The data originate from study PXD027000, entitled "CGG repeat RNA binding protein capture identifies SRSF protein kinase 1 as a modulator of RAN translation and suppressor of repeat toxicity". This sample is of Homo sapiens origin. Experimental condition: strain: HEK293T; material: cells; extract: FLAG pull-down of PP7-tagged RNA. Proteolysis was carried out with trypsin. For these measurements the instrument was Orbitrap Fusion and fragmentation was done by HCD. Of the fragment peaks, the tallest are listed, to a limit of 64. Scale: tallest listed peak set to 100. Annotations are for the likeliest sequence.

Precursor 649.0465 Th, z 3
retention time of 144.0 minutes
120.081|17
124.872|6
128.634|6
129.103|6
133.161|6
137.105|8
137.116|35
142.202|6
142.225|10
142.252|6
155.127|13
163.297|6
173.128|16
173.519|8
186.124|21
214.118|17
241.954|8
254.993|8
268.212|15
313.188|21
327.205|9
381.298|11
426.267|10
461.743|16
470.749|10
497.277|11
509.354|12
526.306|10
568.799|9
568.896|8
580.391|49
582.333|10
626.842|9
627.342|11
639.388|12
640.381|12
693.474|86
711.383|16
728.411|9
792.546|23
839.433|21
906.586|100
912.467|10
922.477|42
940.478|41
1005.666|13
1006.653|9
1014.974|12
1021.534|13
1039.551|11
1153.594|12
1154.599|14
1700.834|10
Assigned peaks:
- y(1) +K[Label:13C(6)15N(2)], 155.127
- y(2) +L, 268.212
- y(3) +I, 381.298
- y(4) +Q, 509.354
- y(5) +A, 580.391
- y(6) +L, 693.474
- y(7) +V, 792.546
- y(8) +N, 906.586
- y(9) +V, 1005.666
- b(6), 582.333
- b(7) +E, 711.383
- b(8) +Q, 839.433
- b(9) +T, 940.478
- b(9)^2, 470.749
- b(10) +V, 1039.551
- b(11) +N, 1153.594
- b(12)^2 +V, 626.842
- y(1)-18, 137.116
- b(9)-18, 922.477
- b(9)-18^2, 461.743
- b(10)-18, 1021.534
- int VN-28, 186.124
- int VN, 214.118
- int VNV, 313.188
- int NVL, 327.205
- b(12)^2+i, 627.342
- b(11)+i, 1154.599
Matches:
#1 K[Label:13C(6)15N(2)]TGLSSEQTVNVLAQILK[Label:13C(6)15N(2)] (99%)
PTMs: a heavy SILAC label on K1 and a heavy SILAC label on K18; Formula: C72[13C]12H149N19[15N]4O28; Calculated monoisotopic mass: 1944.1226 Da; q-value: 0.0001; Source protein: General transcription factor IIF subunit 1 (GTF2F1, P35269); Location: 481-498; Protein's organism: Homo sapiens; Observed mass: 1944.118 Da; Residues the ladder does not order: K1-S6